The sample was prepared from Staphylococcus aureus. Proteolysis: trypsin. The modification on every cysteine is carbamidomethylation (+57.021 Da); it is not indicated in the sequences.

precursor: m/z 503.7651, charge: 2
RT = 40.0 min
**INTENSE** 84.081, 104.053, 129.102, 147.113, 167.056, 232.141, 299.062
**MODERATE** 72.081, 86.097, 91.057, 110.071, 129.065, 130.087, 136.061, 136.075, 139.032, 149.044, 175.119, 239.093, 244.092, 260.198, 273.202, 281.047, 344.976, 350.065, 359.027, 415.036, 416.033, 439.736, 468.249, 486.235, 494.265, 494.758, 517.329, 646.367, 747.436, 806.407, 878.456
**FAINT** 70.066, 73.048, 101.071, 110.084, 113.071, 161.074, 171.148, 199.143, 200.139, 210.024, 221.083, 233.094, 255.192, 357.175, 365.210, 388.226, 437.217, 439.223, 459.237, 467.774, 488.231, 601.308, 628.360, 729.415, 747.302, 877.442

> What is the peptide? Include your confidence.
AGMTEKELK
Confidence in the match: 99%

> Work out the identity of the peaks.
84.081: immonium K-NH3, 86.097: immonium L/I, 101.071: a2, 104.053: immonium M, 129.065: b2, 129.102: y1-H2O, 130.087: y1-NH3, 147.113: y1, 260.198: y2, 365.210: y6-H2O²⁺, 439.736: y7²⁺, 459.237: y8-H2O²⁺, 468.249: y8²⁺, 488.231: internal TEKE, 494.758: precursor-H2O²⁺, 517.329: y4, 628.360: y5-H2O, 646.367: y5, 729.415: y6-H2O, 747.436: y6, 878.456: y7

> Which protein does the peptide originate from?
Aminopeptidase P family protein (G0X02_12435, A0A6G4IWY2), residues 155 to 163; number of other genes with the same peptide: 15.

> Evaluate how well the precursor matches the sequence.
The error is -0.8 ppm, given a calculated m/z of 503.7655.

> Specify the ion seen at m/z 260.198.
m/z 260.198 is assigned as y2, that is, the last 2 residues (LK), charge 1+.